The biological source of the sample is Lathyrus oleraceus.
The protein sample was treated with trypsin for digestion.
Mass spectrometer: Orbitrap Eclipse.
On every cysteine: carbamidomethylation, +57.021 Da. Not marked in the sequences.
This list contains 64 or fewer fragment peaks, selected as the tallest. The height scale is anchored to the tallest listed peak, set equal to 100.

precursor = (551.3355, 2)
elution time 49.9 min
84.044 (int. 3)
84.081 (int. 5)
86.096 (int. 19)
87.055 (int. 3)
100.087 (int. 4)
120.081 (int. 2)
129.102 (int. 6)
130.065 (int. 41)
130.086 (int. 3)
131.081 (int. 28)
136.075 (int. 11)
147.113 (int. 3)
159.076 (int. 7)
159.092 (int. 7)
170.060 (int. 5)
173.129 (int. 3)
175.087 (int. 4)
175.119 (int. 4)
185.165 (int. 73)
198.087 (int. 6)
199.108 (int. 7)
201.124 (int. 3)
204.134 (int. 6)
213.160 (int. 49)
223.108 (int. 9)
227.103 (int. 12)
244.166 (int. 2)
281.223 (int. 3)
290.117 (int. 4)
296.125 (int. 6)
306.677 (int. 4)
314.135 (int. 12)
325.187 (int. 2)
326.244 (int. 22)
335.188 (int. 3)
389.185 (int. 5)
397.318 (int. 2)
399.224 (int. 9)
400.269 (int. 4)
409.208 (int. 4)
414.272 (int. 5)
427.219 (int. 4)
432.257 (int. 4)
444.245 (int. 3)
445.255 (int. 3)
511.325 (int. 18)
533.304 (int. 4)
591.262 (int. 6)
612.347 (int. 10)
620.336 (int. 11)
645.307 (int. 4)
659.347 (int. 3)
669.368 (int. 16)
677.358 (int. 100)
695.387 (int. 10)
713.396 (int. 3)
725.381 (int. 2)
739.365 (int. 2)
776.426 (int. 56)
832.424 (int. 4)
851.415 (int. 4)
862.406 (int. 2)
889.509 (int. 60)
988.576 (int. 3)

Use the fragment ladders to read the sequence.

Precursor m/z 551.3355, charge 2+, neutral mass 1100.656 Da.

y series, C-terminal residue first, counted from water plus a proton (19.018):
y1 175.119: +156.101 = R
y 432.257: +257.138 = a mass that would fit E + K, or R + T
y 533.304: +101.047 = T
y 620.336: +87.032 = S
y 677.358: +57.022 = G
y 776.426: +99.068 = V
y 889.509: +113.083 = L/I
y 988.576: +99.067 = V
Last y ion to MH+: 113.09 = L/I

The b series goes from the N-terminus, and its starting value is a proton (1.007):
b2 213.160: +212.153 = a mass that would fit L/I + V
b3 326.244: +113.084 = L/I

What the steps support is LVLVGST(257.138 Da)R; they leave the rest open. Read L as L or I.

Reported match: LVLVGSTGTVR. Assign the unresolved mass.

257.138: GTV, 257.138 by calculation
Total: 1100.655 Da calculated, 1100.656 Da from the precursor.

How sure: confident, 99%
Peaks accounted for:
Imm-L/I	86.096
internal TG-28	131.081
internal TG	159.076
internal TV-28	173.129
y1	175.119
a2	185.165
internal TV	201.124
b2	213.160
b3	326.244
y4	432.257
y9^2	445.255
y5	533.304
y6	620.336
y7-18	659.347
y7	677.358
y8	776.426
y9	889.509
y10	988.576